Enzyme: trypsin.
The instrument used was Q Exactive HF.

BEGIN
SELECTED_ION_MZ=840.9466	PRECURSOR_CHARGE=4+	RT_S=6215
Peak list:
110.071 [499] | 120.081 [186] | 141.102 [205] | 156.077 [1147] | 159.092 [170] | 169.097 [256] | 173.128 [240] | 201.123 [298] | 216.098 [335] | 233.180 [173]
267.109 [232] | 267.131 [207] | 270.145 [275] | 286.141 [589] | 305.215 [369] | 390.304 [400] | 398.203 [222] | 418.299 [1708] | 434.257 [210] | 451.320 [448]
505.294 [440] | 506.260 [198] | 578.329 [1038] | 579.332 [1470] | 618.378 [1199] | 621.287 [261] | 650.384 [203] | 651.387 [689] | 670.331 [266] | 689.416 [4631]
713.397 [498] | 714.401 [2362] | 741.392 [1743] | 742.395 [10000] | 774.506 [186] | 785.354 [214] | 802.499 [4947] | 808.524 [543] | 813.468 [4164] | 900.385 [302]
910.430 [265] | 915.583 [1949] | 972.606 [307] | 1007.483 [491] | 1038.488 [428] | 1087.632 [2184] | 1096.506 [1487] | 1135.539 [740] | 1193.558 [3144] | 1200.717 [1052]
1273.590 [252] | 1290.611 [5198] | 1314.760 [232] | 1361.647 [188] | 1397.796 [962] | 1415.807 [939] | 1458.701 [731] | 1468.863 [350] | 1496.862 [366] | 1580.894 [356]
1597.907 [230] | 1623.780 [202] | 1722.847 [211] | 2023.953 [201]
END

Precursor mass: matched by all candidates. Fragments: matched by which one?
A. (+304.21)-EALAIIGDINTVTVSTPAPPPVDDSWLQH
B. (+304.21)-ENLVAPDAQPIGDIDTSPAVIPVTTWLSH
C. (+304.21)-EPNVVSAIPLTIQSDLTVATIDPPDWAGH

Candidate A.

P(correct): 0.99
What each peak is:
1290.611,y11
802.499,b5
689.416,b4
1193.558,y10
1087.632,b8
915.583,b6
1096.506,y9
618.378,b3
156.077,y1
1200.717,b9
1397.796,b11-18
1415.807,b11
1458.701,y13
286.141,internal-IGD
110.071,Imm-H
505.294,b2
305.215,cleaved tag
1496.862,b12-18
216.098,internal-NT
972.606,b7
900.385,y7
201.123,internal-TV
270.145,internal-TPA
670.331,y5
621.287,internal-PPPVDD
169.097,internal-PA
1273.590,y11-17
173.128,internal-TV-28
267.109,y2-17
1314.760,b10
1597.907,b13-18
785.354,y6
434.257,b1
141.102,internal-PA-28
506.260,internal-PPPVD
1361.647,y12
774.506,a5
159.092,Imm-W